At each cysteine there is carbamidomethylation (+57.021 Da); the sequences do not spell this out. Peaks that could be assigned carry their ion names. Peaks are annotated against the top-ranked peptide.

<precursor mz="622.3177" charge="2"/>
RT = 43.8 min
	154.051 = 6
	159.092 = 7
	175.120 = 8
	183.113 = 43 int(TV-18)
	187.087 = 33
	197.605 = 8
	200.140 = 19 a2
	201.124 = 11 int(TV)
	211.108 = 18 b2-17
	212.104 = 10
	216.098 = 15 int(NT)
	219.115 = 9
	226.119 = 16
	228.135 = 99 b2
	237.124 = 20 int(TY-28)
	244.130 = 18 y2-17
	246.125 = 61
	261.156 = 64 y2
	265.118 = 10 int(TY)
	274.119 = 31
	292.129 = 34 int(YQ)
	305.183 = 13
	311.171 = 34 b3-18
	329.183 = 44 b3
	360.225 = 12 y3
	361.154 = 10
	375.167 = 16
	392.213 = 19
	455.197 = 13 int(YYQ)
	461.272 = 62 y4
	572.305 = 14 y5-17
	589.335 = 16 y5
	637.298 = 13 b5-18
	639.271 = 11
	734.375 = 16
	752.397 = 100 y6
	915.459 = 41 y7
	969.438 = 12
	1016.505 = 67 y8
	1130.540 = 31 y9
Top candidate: INTYYQTVNK (confidence 0.99)
Modified residues: none; Chemical formula: C56H86N14O18; Precursor mass error: -2.9 ppm; Backbone bonds with an ion: 8 of 9; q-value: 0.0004; Protein: Mitofilin (THAPSDRAFT_11175, B8LD99); Position in protein: 209-218; Measured neutral mass: 1242.621 Da; Order not fixed by the main ion series: N9-K10

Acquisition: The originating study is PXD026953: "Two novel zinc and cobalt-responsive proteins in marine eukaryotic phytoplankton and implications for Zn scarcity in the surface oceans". Sample conditions: organism: Thalassiosira pseudonana; strain: CCMP1335; material: whole cells; treatment: cobalt added (no zinc); time: log phase; medium: EDTA-buffered trace metal seawater medium. Peptides were produced with trypsin as the protease. Spectra were acquired on Q Exactive.